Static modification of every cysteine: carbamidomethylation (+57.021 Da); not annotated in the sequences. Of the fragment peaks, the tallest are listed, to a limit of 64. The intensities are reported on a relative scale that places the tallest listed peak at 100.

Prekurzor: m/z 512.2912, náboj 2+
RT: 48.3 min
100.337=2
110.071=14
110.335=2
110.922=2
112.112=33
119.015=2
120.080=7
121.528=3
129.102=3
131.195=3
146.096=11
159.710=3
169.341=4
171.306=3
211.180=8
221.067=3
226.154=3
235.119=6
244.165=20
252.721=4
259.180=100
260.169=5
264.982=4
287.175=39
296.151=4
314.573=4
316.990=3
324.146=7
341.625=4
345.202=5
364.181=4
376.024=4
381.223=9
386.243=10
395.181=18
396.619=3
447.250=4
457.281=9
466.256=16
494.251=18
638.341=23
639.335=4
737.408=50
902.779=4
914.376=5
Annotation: 244.165 y2 | 381.223 y3 | 638.341 y5 | 737.408 y6 | 287.175 b2 | 386.243 b3 | 457.281 b4 | 129.102 y1-18 | 226.154 y2-18 | 146.096 a1 | 259.180 a2 | 235.119 int(HP) | 296.151 int(WH-28) | 324.146 int(WH) | 395.181 int(AWH) | 494.251 int(VAWH) | 110.071 H immonium | 120.080 F immonium
Peptide: (+26)-FLVAWHPK
Assignment confidence: moderate, 75%
Alternative assignments: anything else (very low, 25%)

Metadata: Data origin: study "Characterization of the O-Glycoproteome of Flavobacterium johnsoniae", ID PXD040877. Sample source (organism): Flavobacterium johnsoniae UW101. Experimental condition: strain: UW101; extract: SDS-PAGE gel bands, trypsin digest. Peptides were generated by digestion with trypsin. Data were collected on Orbitrap Fusion Lumos.